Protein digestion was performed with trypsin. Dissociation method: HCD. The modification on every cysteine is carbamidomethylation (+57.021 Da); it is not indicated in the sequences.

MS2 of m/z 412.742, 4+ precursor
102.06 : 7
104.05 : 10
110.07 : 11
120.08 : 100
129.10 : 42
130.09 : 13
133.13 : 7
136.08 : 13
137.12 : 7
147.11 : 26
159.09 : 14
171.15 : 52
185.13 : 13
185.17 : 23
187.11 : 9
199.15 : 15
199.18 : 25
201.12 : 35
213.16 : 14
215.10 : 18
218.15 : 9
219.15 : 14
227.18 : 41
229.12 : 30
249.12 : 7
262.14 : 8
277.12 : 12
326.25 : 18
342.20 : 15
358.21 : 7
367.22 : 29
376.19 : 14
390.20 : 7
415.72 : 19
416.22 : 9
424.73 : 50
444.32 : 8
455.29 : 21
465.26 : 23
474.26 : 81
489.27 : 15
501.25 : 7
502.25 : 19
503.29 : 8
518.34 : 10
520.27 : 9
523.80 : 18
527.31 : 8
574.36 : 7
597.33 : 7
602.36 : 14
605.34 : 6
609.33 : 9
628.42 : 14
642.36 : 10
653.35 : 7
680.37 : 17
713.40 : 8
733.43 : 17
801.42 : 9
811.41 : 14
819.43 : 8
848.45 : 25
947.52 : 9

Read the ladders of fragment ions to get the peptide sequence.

The precursor sits at m/z 412.742 with charge 4+, so the neutral mass is 1646.939 Da.

Reading the y ions from the C-terminus, with water plus a proton (19.018) as the start:
y1 147.11: +128.09 = K
y2 262.14: +115.03 = D
y4 518.34: +256.20 = perhaps K + K
y6 733.43: +215.09 = a gap that may be N + T, or Q + S (this step gives no order)
y7 848.45: +115.02 = D
y8 947.52: +99.07 = V
Interval from the last y ion to the full peptide (MH+): 700.43 = residues left unassigned

Reading the b ions from the N-terminus, with a proton (1.007) as the start:
b2 227.18: +226.17 = perhaps L/I + L/I
b3 326.25: +99.07 = V
b4 455.29: +129.04 = E
b5 602.36: +147.07 = F

Between the cleavages of b 602.36 and y 947.52, by the precursor mass: 99.07 = V

What the steps support is <226.17>VEFVVD<215.09><256.20>DK; they leave the rest open.

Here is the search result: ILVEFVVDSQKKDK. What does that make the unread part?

IL accounts for the 226.17 gap (calc. 226.168).
SQ accounts for the 215.09 gap (calc. 215.091).
KK accounts for the 256.20 gap (calc. 256.190).
Peptide mass: 1646.924 Da (calculated).

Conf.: very high, 99%
What each peak is:
mz,ion
147.11,y1
262.14,y2
518.34,y4
733.43,y6
367.22,y6 2+
848.45,y7
424.73,y7 2+
947.52,y8
474.26,y8 2+
523.80,y9 2+
597.33,y10 2+
227.18,b2
326.25,b3
455.29,b4
602.36,b5
129.10,y1-H2O
130.09,y1-NH3
187.11,y3-NH3 2+
358.21,y6-H2O 2+
415.72,y7-H2O 2+
416.22,y7-NH3 2+
465.26,y8-H2O 2+
653.35,y11-NH3 2+
199.18,a2
574.36,a5
171.15,internal-VV-CO
185.17,internal-LV-CO
199.15,internal-VV
201.12,internal-VE-CO
213.16,internal-LV
215.10,internal-VD
229.12,internal-VE
249.12,internal-EF-CO
277.12,internal-EF
342.20,internal-LVE
376.19,internal-VEF
489.27,internal-LVEF
102.06,imm. E
120.08,imm. F